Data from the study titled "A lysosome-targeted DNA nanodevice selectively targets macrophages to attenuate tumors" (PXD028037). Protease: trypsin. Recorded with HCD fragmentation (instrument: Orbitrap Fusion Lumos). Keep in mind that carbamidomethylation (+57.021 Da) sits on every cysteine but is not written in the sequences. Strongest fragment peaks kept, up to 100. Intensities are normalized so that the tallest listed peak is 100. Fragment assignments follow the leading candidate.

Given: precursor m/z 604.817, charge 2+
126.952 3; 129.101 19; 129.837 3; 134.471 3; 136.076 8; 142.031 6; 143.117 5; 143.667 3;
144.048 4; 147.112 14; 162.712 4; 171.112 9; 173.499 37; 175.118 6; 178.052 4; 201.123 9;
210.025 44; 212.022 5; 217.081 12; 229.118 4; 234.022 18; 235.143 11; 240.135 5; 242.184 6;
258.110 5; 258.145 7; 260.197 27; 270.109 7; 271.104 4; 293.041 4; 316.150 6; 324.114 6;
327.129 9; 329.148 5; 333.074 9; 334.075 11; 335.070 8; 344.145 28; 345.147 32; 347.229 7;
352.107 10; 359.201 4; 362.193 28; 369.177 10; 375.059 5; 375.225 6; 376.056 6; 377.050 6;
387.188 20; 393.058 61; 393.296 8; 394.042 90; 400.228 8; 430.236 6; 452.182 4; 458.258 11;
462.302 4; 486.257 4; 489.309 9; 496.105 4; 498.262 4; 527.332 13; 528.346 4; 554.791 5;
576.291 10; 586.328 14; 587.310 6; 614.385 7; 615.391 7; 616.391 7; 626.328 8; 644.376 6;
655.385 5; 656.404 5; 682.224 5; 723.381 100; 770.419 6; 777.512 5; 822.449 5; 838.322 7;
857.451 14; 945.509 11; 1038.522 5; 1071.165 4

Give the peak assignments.
175.12 is y1; 400.23 is y3; 626.33 is y5; 723.38 is y6; 362.19 is y6++; 822.45 is y7; 1038.52 is y9; 171.11 is b2; 258.15 is b3; 387.19 is b4; 486.26 is b5; 240.14 is b3-H2O; 369.18 is b4-H2O; 143.12 is a2; 458.26 is a5; 316.15 is internal SEV

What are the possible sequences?
VASEVPPEPQR
Conf.: high, 99%